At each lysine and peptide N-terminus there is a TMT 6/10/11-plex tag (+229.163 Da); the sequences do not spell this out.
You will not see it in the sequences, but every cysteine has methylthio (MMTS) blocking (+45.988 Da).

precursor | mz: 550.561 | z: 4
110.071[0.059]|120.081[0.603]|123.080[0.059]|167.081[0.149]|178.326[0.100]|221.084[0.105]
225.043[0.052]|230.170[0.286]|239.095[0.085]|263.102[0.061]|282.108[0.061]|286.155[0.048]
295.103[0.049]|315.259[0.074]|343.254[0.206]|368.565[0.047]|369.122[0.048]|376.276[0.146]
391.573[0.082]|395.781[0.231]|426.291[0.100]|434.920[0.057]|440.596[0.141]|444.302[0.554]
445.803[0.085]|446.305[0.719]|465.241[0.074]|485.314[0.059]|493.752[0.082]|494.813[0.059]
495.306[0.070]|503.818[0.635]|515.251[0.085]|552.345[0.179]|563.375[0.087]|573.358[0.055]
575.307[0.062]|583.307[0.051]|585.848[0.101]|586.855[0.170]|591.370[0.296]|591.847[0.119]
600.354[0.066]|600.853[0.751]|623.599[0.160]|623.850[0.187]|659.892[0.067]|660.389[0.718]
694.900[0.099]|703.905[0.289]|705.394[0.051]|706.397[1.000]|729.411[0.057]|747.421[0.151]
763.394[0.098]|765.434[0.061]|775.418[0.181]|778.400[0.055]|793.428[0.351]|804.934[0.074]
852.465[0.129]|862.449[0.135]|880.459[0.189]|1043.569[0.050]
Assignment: LTFDSSFSPN[Ammonia-loss]TGKK
ID confidence: 75%
Alternative assignments: other, probability 25%
Peak assignments:
706.397	b4
446.305	y4^2+
660.389	y8^2+
120.081	Imm-F
444.302	b2
793.428	b5
591.370	b3
703.905	y9^2+
230.170	tag ion
395.781	y3^2+
343.254	b1
880.459	b6
775.418	b5-18
586.855	y7^2+
747.421	y10^2+
376.276	y1
440.596	y8^3+
862.449	b6-18
852.465	a6
426.291	b2-18
694.900	y9-18^2+
563.375	a3
391.573	y7^3+
315.259	a1
804.934	y11^2+
765.434	a5
282.108	int. SPN[Ammonia-loss]
263.102	int. FD
494.813	y5^2+
573.358	b3-18

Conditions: Sample species: Mus musculus. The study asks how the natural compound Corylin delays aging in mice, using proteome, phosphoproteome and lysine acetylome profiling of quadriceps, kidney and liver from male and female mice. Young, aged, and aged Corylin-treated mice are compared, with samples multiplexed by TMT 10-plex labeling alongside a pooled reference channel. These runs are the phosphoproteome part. Tissue proteins extracted, trypsin digested, TMT 10-plex labeled and pooled; acetyl-lysine immunoaffinity enrichment, then TiO2 phosphopeptide enrichment of flow-through; 2D nanoLC-MS/MS on Dionex UltiMate 3000 with Orbitrap Fusion Lumos, MS2 quantification. The sample: strain: C57BL/6J; material: quadriceps muscle; extract: TiO2 phosphopeptide enrichment (acetyl-lysine flow-through); sex: male; mixed groups: young, aged, aged + Corylin, pooled reference. The protein sample was treated with trypsin for digestion. Instrument | Orbitrap Fusion Lumos.